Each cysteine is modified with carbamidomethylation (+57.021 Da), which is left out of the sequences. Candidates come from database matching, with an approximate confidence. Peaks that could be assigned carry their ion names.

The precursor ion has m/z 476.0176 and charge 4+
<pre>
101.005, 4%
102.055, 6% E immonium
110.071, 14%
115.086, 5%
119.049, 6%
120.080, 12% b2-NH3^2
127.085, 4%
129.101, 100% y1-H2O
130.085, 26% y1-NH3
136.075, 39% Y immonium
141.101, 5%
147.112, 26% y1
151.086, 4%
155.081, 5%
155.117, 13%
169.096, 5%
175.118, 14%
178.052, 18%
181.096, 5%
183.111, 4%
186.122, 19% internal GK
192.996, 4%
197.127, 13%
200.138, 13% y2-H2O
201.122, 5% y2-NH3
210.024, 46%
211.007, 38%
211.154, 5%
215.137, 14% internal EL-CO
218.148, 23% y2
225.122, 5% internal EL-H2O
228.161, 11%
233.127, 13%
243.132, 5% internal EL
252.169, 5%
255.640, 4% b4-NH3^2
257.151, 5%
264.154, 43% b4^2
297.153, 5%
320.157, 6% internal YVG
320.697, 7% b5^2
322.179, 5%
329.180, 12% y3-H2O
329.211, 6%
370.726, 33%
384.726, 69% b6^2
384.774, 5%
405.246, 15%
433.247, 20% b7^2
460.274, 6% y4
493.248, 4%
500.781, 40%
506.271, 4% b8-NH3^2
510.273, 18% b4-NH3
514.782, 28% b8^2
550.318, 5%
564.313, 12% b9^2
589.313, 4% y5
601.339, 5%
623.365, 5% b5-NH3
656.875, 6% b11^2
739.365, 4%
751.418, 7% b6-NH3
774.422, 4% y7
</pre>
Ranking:
1. RVRDLQPYVGKELEAK [99%]
Chemical formula: C84H141N25O25
Bonds covered: 10 of 15
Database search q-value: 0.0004
Source protein: Small ribosomal subunit protein bS1 (rpsA, Q9S2K5)
Protein positions: 160-175
Protein's organism: Streptomyces coelicolor
Neutral mass: 1900.041 Da

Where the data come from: Origin (species): Streptomyces coelicolor A3(2). The proteins had been digested by trypsin. Instrument: Q Exactive, HCD.